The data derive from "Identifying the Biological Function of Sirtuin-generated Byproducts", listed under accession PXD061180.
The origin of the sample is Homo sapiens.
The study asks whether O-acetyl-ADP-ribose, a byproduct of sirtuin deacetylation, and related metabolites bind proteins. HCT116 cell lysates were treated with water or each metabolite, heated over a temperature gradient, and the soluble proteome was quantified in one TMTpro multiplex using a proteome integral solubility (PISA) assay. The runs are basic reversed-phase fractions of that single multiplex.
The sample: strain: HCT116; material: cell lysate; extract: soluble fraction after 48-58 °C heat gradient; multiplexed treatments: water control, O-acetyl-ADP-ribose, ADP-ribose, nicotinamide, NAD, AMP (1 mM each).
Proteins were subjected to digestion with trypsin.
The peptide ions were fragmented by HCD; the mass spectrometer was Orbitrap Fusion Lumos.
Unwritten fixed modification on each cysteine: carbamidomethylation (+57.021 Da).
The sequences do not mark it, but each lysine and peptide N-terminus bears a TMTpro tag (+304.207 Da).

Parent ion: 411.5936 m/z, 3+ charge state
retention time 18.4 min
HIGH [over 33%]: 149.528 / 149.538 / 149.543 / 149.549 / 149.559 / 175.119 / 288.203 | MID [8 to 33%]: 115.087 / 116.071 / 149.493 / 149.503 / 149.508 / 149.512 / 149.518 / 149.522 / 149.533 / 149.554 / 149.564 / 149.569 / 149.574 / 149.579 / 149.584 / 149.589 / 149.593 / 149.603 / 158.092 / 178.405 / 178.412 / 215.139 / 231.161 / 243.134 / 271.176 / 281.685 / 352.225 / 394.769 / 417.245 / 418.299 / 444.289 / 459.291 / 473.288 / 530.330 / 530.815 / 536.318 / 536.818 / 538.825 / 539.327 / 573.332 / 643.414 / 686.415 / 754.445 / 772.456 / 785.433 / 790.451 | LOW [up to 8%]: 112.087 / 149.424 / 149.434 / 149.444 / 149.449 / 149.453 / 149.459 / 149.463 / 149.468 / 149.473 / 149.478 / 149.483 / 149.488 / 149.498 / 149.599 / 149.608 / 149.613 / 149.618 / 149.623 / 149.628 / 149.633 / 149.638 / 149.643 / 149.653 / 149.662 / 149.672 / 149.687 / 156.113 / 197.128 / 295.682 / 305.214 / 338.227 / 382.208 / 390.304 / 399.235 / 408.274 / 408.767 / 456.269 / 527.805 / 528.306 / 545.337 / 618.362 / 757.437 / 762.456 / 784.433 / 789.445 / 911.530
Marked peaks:
mz,ion
175.12,y1 +R
288.20,y2 +L
417.25,y3 +E
530.33,y4 +L
643.41,y5 +L
772.46,y6 +E
231.16,b1^2 +R
295.68,b2^2 +E
352.23,b3^2 +L
408.77,b4^2 +L
473.29,b5^2 +E
158.09,y1-NH3
271.18,y2-NH3
399.24,y3-H2O
754.45,y6-H2O
573.33,b2-NH3
686.42,b3-NH3
112.09,immonium R-NH3
305.21,cleaved tag
Assignment: RELLELR 0.50 or RELIELR 0.50
Neutral mass: 1231.759 Da